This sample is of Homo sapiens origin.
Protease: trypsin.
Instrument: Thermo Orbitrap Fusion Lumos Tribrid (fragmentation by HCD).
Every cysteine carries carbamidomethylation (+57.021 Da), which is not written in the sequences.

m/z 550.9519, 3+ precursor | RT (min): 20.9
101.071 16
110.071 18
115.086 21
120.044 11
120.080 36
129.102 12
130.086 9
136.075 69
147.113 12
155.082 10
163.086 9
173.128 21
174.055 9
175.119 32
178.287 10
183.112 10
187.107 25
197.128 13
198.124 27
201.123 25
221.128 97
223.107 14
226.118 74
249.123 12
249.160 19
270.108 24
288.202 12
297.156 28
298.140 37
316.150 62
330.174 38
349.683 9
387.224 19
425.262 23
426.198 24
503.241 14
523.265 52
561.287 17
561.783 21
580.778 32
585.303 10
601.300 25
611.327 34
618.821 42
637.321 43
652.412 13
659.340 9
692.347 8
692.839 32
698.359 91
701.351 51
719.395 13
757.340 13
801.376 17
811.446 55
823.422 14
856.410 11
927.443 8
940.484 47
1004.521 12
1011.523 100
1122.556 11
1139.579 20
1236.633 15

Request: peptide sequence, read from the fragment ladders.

Neutral precursor mass: 1649.834 Da, from m/z 550.9519 at charge 3+.

Here is the y series, read from the C-terminus and starting from water plus a proton (19.018):
y1 175.119: +156.101 = R
y2 288.202: +113.083 = L/I
y3 425.262: +137.060 = H
y? 611.327: +186.065 = a gap that fits W, or A + D, or E + G (order open)
y? 698.359: +87.032 = S
y? 811.446: +113.087 = L/I
y? 940.484: +129.038 = E
y? 1011.523: +71.039 = A
y? 1139.579: +128.056 = Q
y? 1236.633: +97.054 = P
From the final y ion to the full peptide (MH+): 414.21 = residues left unassigned

b ladder, read from the N-terminal end, beginning with a proton (1.007):
b2 201.123: +200.116 = a gap that fits L/I + S, or T + V (order open)
b3 316.150: +115.027 = D

Across the two ladders, b 316.150 to the complement of y 1236.633: 99.07 = V

Combined: (200.116 Da)DVPQAELS(186.065 Da)HLR. These steps give only the mass of each gap. L is written for L/I.

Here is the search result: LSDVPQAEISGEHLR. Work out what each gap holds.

LS accounts for the 200.116 gap (calc. 200.116).
GE accounts for the 186.065 gap (calc. 186.064).
Calculated mass 1649.837 Da; observed 1649.834 Da.

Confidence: secure, 99%
Peak assignments: 101.071 is Q immonium | 110.071 is H immonium | 173.128 is a2 | 175.119 is y1 | 183.112 is b2-H2O | 197.128 is int. VP | 198.124 is int. PQ-CO | 201.123 is b2 | 226.118 is int. PQ | 288.202 is y2 | 297.156 is int. PQA | 298.140 is b3-H2O | 316.150 is b3 | 349.683 is y6++ | 425.262 is y3 | 426.198 is int. PQAE | 561.287 is y10-H2O++ | 561.783 is y10-NH3++ | 611.327 is y5 | 618.821 is y11++ | 698.359 is y6 | 811.446 is y7 | 940.484 is y8 | 1011.523 is y9 | 1122.556 is y10-NH3 | 1139.579 is y10 | 1236.633 is y11